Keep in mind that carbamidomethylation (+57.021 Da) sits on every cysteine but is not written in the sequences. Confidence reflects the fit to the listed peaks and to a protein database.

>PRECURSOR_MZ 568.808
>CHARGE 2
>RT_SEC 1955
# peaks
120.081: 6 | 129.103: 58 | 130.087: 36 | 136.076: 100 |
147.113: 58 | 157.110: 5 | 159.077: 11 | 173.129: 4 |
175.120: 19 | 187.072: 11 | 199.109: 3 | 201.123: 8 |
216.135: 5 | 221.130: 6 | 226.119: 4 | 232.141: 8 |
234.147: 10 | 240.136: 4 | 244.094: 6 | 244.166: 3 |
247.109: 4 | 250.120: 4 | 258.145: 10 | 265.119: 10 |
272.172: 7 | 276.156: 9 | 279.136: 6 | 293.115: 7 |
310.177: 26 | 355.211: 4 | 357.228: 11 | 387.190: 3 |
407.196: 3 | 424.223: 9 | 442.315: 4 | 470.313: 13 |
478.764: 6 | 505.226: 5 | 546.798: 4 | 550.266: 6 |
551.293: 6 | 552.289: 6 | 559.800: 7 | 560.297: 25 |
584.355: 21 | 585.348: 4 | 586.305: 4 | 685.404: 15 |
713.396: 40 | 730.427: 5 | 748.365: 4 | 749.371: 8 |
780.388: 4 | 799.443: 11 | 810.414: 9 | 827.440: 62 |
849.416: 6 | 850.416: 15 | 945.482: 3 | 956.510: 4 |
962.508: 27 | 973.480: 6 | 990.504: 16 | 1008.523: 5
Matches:
1. RTVLNENYK | 99%
Modifications: none
Elemental formula: C49H81N15O16
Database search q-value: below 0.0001
Order not shown by the fragments: R1-V3
Interpreted peaks:
- 129.103: y1-H2O
- 130.087: y1-NH3
- 136.076: imm. Y
- 147.113: y1
- 173.129: TV-CO internal
- 201.123: TV internal
- 244.094: NE internal
- 310.177: y2
- 357.228: b3
- 407.196: y3-NH3
- 424.223: y3
- 442.315: a4
- 470.313: b4
- 559.800: p-H2O^2
- 560.297: p-NH3^2
- 584.355: b5
- 685.404: a6
- 713.396: b6
- 780.388: y6
- 799.443: a7
- 810.414: b7-NH3
- 827.440: b7
- 962.508: a8
- 973.480: b8-NH3
- 990.504: b8
Further peaks fit a co-eluting peptide: DAVTYTEHAK [z=2] - b2 187.072, y3 355.211, b4 387.190, y6 748.365, y7 849.416

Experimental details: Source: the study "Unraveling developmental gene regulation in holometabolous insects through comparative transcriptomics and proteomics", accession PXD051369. Biological source: Bombyx mori. Proteins were cut into peptides with trypsin. Acquisition details: instrument Orbitrap Exploris 480, fragmentation HCD.